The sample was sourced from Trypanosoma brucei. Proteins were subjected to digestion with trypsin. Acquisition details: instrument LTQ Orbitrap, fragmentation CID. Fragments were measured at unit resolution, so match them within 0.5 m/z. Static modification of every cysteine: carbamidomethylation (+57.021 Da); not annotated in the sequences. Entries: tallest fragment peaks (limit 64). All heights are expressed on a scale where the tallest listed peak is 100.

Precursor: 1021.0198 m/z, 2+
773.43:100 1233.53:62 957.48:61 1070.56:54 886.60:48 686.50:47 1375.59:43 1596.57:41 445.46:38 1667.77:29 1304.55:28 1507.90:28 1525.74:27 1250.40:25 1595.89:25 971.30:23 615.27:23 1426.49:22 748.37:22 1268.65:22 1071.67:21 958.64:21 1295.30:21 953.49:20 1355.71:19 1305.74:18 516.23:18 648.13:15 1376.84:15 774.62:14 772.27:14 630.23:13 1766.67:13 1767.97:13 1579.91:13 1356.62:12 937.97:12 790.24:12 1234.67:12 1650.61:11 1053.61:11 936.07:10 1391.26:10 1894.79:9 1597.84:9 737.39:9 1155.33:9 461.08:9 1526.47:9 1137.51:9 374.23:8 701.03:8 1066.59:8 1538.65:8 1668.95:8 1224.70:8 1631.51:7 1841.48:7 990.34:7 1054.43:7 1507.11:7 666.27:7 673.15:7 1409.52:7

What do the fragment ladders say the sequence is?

The uncharged mass of the precursor at m/z 1021.0198 (2+) is 2040.025 Da.

y series, reading in from the C-terminus, initial value water plus a proton (19.018):
y? 374.23: +355.21 = a gap that this step does not resolve
y? 445.46: +71.23 = A
y? 516.23: +70.77 = A
y? 615.27: +99.04 = V
y? 686.50: +71.23 = A
y? 773.43: +86.93 = S
y? 886.60: +113.17 = L/I
y? 957.48: +70.88 = A
y? 1070.56: +113.08 = L/I
y? 1233.53: +162.97 = Y
y? 1304.55: +71.02 = A
y? 1375.59: +71.04 = A
y? 1538.65: +163.06 = Y
y? 1595.89: +57.24 = G
Final y -> MH+: 445.14 = a gap that this step does not resolve

b series, read from the N-terminus, beginning at a proton (1.007):
b? 666.27: +665.26 = a gap that this step does not resolve
b? 737.39: +71.12 = A
b? 971.30: +233.91 = a gap consistent with A + Y, or F + S, or H + P, or M(+15.99) + S
b? 1155.33: +184.03 = a gap consistent with A + L/I, or P + S
b? 1268.65: +113.32 = L/I
b? 1355.71: +87.06 = S
b? 1426.49: +70.78 = A
b? 1525.74: +99.25 = V
b? 1596.57: +70.83 = A
b? 1667.77: +71.20 = A
b? 1766.67: +98.90 = V
b? 1894.79: +128.12 = K/Q
Delta mass, final b ion to full peptide (MH+ minus water): 128.23 = K/Q

Combined: {445.14}GYAAYLALSAVAAV(K/Q)(K/Q). These steps give only the mass of each gap. L = Leu or Ile.

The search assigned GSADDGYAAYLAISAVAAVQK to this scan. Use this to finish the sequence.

445.14: GSADD, 445.144 by calculation
Its calculated mass is 2040.016 Da, and the precursor gives 2040.025.

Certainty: 0.99
Assignments: 374.23 [y3], 445.46 [y4], 516.23 [y5], 615.27 [y6], 648.13 [b7-H2O], 666.27 [b7], 686.50 [y7], 737.39 [b8], 773.43 [y8], 774.62 [y8 M+1], 790.24 [b9-H2O], 886.60 [y9], 957.48 [y10], 958.64 [y10 M+1], 971.30 [b10], 1053.61 [y11-NH3], 1054.43 [y11-NH3 M+1], 1066.59 [b11-H2O], 1070.56 [y11], 1071.67 [y11 M+1], 1137.51 [b12-H2O], 1155.33 [b12], 1233.53 [y12], 1234.67 [y12 M+1], 1250.40 [b13-H2O], 1268.65 [b13], 1304.55 [y13], 1305.74 [y13 M+1], 1355.71 [b14], 1356.62 [b14 M+1], 1375.59 [y14], 1409.52 [b15-NH3], 1426.49 [b15], 1525.74 [b16], 1538.65 [y15], 1595.89 [y16], 1596.57 [b17], 1667.77 [b18], 1668.95 [b18 M+1], 1766.67 [b19], 1894.79 [b20]